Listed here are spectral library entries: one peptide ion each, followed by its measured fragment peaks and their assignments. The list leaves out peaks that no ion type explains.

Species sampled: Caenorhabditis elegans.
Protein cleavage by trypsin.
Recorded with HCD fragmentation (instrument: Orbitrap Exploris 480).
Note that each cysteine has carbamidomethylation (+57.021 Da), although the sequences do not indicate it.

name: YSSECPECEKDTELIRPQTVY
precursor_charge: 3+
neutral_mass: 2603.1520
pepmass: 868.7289
masses: [1334.702, 1221.048, 1219.649, 1212.038, 1177.535, 1153.994, 1118.634, 1070.000, 1069.500, 1060.982, 989.980, 989.475, 980.976, 876.481, 763.405, 607.301, 467.181, 387.132, 377.111, 320.122, 251.102, 233.091, 223.107, 217.082, 182.080, 136.075, 133.042]
heights: [12, 14, 6, 5, 22, 6, 5, 17, 11, 7, 39, 29, 7, 15, 16, 5, 9, 7, 9, 12, 22, 10, 36, 9, 24, 100, 7]
ion: ["y11", "y20++", "y10", "b20++", "y19++", "b19-NH3++", "y9", "y17++ 13C", "y17++", "y17-NH3++", "y16++ 13C", "y16++", "y16-NH3++", "y7", "y6", "y5", "b4", "internal-ECP", "internal-SEC", "b3-H2O", "b2", "b2-H2O", "a2", "internal-SE", "y1", "immonium Y", "immonium C(cam)"]
Estimated confidence: good